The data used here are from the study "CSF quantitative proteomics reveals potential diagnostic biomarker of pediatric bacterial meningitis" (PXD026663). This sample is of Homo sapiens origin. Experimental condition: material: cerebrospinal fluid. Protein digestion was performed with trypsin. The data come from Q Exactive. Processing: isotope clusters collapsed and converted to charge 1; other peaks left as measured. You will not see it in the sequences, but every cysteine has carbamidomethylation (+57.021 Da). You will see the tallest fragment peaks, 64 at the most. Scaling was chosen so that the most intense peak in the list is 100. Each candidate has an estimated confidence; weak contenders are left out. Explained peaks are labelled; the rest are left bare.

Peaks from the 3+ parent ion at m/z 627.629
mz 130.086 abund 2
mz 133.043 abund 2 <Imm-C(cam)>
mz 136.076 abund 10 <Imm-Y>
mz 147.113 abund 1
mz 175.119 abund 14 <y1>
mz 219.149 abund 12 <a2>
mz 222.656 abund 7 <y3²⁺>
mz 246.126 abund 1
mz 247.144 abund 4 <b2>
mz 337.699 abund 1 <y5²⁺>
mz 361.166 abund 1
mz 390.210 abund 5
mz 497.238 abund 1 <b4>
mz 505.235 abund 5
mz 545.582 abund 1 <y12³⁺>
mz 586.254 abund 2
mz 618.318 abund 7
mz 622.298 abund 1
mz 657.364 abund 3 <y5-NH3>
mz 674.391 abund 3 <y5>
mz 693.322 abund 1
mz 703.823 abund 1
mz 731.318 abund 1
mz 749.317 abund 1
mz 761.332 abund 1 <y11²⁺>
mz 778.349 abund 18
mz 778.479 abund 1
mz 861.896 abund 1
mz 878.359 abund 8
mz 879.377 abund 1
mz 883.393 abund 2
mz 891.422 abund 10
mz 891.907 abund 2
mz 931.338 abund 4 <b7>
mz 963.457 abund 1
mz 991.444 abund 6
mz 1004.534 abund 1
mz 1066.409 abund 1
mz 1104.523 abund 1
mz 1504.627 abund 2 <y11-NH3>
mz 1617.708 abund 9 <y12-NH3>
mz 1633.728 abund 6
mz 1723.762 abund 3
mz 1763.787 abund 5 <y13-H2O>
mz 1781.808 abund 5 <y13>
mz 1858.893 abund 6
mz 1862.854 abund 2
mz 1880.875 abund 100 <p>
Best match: VFLDCCNYITELRR, carrying a sodium ion in place of a proton (+21.982 Da) at an undetermined site (90%)
Source protein: Complement C3 (C3, P01024)
Protein's organism: Homo sapiens